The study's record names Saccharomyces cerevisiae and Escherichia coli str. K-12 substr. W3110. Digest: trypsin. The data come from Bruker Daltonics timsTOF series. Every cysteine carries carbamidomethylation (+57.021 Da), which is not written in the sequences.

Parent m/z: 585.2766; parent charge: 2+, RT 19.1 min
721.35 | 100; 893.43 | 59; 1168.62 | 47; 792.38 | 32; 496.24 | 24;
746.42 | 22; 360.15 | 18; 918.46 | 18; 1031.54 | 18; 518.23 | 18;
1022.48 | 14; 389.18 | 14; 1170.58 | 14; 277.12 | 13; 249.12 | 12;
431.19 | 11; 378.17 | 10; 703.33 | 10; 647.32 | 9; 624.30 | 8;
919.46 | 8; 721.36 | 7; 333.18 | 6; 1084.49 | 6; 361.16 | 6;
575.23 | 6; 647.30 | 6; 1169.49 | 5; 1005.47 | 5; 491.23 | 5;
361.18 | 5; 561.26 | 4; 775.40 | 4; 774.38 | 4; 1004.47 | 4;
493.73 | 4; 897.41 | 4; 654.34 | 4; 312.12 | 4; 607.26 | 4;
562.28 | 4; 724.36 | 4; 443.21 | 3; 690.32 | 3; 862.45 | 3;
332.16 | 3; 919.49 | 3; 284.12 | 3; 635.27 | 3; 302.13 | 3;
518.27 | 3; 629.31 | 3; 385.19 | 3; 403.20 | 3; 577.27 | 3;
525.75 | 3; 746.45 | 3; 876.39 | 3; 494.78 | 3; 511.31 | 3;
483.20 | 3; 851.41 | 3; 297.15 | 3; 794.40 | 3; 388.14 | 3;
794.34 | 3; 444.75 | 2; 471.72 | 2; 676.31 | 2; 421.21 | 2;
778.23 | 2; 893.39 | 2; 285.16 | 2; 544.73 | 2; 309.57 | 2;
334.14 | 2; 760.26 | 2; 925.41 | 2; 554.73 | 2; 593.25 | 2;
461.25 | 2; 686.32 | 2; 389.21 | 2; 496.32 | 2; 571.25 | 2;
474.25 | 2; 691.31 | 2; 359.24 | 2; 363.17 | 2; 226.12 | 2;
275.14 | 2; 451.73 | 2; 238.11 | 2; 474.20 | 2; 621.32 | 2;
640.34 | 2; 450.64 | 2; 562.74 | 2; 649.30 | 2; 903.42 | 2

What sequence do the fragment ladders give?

Precursor neutral mass is 1168.539 Da (m/z 585.2766, charge state 2+).

Take water plus a proton (19.018) as the start and read the y series from the C-terminus:
y(n) 333.18: +314.16 = a gap (could be K + W, in either order)
y(n) 496.24: +163.06 = Y
y(n) 624.30: +128.06 = Q
y(n) 721.35: +97.05 = P
y(n) 792.38: +71.03 = A
y(n) 893.43: +101.05 = T
y(n) 1022.48: +129.05 = E
Difference between MH+ and the last y ion: 147.07 = F

b-ion ladder, read starting at the N-terminus, from a single proton (1.007):
b2 277.12: +276.11 = a gap (could be E + F, in either order)
b3 378.17: +101.05 = T

What the steps support is FETAPQY[gap 314.16]; they leave the rest open.

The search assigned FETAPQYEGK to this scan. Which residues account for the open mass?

314.16 Da is EGK, whose residues add up to 314.159.
Total: 1168.540 Da calculated, 1168.539 Da from the precursor.

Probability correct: 0.99
Explained peaks: 333.18: y3, 496.24: y4, 624.30: y5, 721.35: y6, 361.18: y6 2+, 792.38: y7, 893.43: y8, 1022.48: y9, 277.12: b2, 378.17: b3, 607.26: y5-NH3, 703.33: y6-H2O, 774.38: y7-H2O, 1004.47: y9-H2O, 360.15: b3-H2O, 431.19: b4-H2O, 249.12: a2, 226.12: int(PQ), 297.15: int(APQ), 389.18: int(PQY), 518.23: int(PQYE), 1005.47: y9-H2O 13C